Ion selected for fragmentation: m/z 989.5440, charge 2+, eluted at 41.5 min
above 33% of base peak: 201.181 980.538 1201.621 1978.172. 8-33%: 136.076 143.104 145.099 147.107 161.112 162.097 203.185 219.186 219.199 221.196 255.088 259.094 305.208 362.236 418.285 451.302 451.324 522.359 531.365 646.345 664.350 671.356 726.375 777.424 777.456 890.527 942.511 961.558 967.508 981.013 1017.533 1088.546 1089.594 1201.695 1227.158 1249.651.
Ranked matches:
#1 [iTRAQ8plex]-GSSQIIAQYYQFIR	0.90
Formula: C84[13C]7H140N23[15N]O25
Calculated monoisotopic mass: 1977.0627 Da
Cleavages seen: 5 of 13
Observed mass: 1977.073 Da
Fragment assignments: imm Y (136.076), b1 (362.236), b4-H2O (646.345), b4 (664.350), b5 (777.456), b6 (890.527), b7 (961.558), precursor-H2O 2+ (980.538), precursor-NH3 2+ (981.013), y7 (1017.533), y8 (1088.546), y9 (1201.621)

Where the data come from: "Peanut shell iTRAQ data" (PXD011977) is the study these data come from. Sampled organism(s): Arachis hypogaea. Sample conditions: run type: fraction series; material: shell; extract: high-pH reversed-phase peptide fraction; itraq channels: mixed treatment conditions. Digestion protease: trypsin. The experiment used TripleTOF 5600 as its mass spectrometer.